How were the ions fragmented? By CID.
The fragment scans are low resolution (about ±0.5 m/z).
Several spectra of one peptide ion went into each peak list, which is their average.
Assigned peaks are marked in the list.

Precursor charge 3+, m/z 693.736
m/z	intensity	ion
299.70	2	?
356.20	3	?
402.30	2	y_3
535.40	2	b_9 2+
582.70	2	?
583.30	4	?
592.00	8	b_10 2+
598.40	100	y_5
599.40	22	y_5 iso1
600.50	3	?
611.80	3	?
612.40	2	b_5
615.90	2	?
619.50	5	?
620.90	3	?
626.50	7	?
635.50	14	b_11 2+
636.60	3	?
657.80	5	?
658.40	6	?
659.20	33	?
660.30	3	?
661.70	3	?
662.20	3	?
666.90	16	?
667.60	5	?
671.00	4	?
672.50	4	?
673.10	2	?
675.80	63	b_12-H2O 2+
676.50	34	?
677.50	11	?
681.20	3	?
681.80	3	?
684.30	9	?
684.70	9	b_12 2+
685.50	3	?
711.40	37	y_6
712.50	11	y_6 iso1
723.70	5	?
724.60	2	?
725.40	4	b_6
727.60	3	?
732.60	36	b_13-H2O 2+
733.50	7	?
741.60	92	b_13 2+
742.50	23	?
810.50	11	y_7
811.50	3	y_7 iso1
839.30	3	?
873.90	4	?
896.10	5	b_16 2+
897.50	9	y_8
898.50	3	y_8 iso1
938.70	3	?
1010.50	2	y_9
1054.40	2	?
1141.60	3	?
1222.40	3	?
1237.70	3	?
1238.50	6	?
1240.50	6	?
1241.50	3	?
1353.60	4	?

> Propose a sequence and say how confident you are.
1) KIQNQLQTDLSVIPVINR (confidence 0.99)

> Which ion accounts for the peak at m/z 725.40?
That's b_6 at m/z 725.40, in other words the first 6 residues (KIQNQL), charge 1+.